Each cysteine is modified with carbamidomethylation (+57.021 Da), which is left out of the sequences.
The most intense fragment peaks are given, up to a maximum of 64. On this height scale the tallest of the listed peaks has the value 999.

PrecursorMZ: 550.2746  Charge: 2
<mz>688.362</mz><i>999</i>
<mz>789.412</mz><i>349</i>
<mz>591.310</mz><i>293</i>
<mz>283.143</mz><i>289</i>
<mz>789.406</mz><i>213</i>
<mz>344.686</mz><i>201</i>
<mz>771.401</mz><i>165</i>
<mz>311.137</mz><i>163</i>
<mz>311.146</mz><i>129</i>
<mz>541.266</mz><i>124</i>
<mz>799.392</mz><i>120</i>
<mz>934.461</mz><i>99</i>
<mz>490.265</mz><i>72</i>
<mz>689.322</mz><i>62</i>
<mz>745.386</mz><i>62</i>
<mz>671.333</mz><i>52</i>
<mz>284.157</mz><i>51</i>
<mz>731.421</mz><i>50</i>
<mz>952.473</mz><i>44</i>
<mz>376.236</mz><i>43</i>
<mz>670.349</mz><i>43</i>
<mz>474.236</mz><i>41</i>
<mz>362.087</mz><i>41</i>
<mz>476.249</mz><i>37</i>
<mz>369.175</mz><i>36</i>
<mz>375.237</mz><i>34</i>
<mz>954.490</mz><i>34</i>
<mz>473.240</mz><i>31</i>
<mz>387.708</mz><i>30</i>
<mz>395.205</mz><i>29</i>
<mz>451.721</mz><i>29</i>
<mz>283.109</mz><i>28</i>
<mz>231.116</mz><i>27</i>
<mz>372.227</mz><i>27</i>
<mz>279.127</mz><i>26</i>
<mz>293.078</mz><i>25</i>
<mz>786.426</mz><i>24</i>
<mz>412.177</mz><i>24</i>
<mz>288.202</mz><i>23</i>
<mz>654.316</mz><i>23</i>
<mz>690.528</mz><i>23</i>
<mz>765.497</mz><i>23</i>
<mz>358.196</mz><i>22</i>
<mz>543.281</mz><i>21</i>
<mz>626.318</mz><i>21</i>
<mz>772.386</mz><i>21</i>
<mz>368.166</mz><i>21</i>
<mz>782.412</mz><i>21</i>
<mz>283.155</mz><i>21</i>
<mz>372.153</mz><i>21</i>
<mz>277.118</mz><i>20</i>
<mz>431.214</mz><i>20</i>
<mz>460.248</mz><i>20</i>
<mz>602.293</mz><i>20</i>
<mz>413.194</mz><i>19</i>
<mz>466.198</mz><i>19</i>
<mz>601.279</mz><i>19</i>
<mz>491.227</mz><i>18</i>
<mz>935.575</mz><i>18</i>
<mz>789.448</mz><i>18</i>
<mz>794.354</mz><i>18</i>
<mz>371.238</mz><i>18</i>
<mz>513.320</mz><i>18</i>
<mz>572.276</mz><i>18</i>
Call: FYTPTDSLR (99%)
Elemental formula: C50H74N12O16; Precursor mass error: +0.1 ppm; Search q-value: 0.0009; From protein: TonB-dependent receptor (CCNA_01859, A0A0H3C8C8); Taxon: Caulobacter vibrioides; Specificity: one end was not made by the enzyme; Order not shown by the fragments: L8-R9
Annotation:
688.36  y(6)
789.41  y(7)
591.31  y(5)
283.14  a(2)
344.69  y(6)++
771.40  y(7)-H2O
311.14  b(2)
541.27  parent-H2O++
934.46  y(8)-H2O
490.27  y(4)
671.33  y(6)-NH3
952.47  y(8)
670.35  y(6)-H2O
375.24  y(3)
473.24  y(4)-NH3
395.21  y(7)++
288.20  y(2)
772.39  y(7)-NH3
491.23  b(4)-H2O

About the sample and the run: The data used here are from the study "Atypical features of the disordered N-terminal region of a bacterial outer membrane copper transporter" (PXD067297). In terms of species, the sample is from Caulobacter vibrioides NA1000. Recorded for this sample: strain: NA1000; medium: PYE. Digestion of the proteins employed trypsin. Which instrument? timsTOF Pro.